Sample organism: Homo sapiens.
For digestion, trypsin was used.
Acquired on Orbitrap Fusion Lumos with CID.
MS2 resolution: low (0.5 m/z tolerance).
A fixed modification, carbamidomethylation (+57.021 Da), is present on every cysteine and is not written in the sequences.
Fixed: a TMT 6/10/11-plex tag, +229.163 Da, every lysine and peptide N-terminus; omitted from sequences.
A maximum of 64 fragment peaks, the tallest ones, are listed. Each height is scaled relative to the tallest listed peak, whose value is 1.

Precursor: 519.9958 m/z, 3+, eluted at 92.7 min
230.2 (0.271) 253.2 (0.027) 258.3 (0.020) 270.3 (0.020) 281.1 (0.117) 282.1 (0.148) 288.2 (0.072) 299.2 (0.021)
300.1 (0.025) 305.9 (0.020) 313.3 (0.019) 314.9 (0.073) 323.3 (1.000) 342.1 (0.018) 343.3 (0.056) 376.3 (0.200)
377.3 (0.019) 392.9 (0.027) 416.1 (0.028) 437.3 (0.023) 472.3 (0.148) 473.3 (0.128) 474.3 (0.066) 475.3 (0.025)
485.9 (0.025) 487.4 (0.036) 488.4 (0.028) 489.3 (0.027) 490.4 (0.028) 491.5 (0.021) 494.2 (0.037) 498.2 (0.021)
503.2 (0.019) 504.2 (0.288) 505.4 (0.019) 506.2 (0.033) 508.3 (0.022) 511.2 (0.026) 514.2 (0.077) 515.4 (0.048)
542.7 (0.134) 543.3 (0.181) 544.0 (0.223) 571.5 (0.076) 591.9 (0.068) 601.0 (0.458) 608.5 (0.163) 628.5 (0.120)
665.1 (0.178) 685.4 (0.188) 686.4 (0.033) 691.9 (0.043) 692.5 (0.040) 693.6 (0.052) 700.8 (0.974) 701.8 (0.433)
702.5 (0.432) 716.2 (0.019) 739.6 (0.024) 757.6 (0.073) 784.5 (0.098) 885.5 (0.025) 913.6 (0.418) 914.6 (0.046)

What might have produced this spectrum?
IEVNVELRK (confidence 0.99)

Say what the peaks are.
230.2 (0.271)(unknown) 253.2 (0.027)(unknown) 258.3 (0.020)(unknown) 270.3 (0.020)(unknown) 281.1 (0.117)(unknown) 282.1 (0.148)(unknown) 288.2 (0.072)(unknown) 299.2 (0.021)(unknown)
300.1 (0.025)(unknown) 305.9 (0.020)(unknown) 313.3 (0.019)(unknown) 314.9 (0.073)(unknown) 323.3 (1.000)(y3++) 342.1 (0.018)(unknown) 343.3 (0.056)(unknown) 376.3 (0.200)(y1)
377.3 (0.019)(y1 13C) 392.9 (0.027)(b5++) 416.1 (0.028)(unknown) 437.3 (0.023)(y5++) 472.3 (0.148)(b2) 473.3 (0.128)(unknown) 474.3 (0.066)(unknown) 475.3 (0.025)(unknown)
485.9 (0.025)(unknown) 487.4 (0.036)(unknown) 488.4 (0.028)(unknown) 489.3 (0.027)(unknown) 490.4 (0.028)(unknown) 491.5 (0.021)(unknown) 494.2 (0.037)(unknown) 498.2 (0.021)(unknown)
503.2 (0.019)(unknown) 504.2 (0.288)(unknown) 505.4 (0.019)(unknown) 506.2 (0.033)(unknown) 508.3 (0.022)(unknown) 511.2 (0.026)(unknown) 514.2 (0.077)(unknown) 515.4 (0.048)(unknown)
542.7 (0.134)(unknown) 543.3 (0.181)(unknown) 544.0 (0.223)(y7++) 571.5 (0.076)(b3) 591.9 (0.068)(b8++) 601.0 (0.458)(unknown) 608.5 (0.163)(y8++) 628.5 (0.120)(y3-NH3)
665.1 (0.178)(unknown) 685.4 (0.188)(b4) 686.4 (0.033)(b4 13C) 691.9 (0.043)(unknown) 692.5 (0.040)(unknown) 693.6 (0.052)(unknown) 700.8 (0.974)(unknown) 701.8 (0.433)(unknown)
702.5 (0.432)(unknown) 716.2 (0.019)(unknown) 739.6 (0.024)(unknown) 757.6 (0.073)(y4-NH3) 784.5 (0.098)(b5) 885.5 (0.025)(unknown) 913.6 (0.418)(b6) 914.6 (0.046)(b6 13C)

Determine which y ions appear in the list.
y1, y3, y5, y7 and y8.